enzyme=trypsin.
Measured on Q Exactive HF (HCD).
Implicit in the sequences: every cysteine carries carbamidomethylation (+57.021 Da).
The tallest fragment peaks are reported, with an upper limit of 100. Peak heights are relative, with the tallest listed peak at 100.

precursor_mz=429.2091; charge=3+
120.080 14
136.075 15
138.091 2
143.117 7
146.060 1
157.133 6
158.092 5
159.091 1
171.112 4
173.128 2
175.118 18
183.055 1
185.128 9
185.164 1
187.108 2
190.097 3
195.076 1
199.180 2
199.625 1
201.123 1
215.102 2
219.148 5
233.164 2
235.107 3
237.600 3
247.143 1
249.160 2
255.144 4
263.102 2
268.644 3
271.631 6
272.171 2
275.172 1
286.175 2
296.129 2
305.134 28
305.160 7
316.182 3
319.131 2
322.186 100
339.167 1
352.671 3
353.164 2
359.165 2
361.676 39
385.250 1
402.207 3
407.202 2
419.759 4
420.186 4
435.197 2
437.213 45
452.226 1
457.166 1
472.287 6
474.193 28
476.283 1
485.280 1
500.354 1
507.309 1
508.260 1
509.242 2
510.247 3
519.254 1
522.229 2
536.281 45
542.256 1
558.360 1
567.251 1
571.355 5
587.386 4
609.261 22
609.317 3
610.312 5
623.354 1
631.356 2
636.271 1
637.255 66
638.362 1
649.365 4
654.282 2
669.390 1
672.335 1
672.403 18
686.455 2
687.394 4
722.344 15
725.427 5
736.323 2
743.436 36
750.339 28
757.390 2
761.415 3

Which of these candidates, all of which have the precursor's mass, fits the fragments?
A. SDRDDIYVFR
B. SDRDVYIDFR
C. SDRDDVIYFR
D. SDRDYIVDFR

SDRDYIVDFR, option D.

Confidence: 0.99
What each peak is: {"Imm-F": 120.08, "Imm-Y": 136.08, "y1-NH3+": 158.09, "y1+": 175.12, "int(VD-CO)": 187.11, "int(VD)": 215.10, "int(DF-CO)": 235.11, "b4++": 237.60, "int(DF)": 263.10, "y4++": 268.64, "y2-NH3+": 305.16, "y5-H2O++": 316.18, "b5++": 319.13, "y2+": 322.19, "b3+": 359.17, "y3-NH3+": 420.19, "int(RDY)": 435.20, "y3+": 437.21, "b4-NH3+": 457.17, "b4+": 474.19, "y4-NH3+": 519.25, "y4+": 536.28, "a5+": 609.26, "y5-H2O+": 631.36, "b5+": 637.26, "y5+": 649.37, "a6+": 722.34, "b6+": 750.34}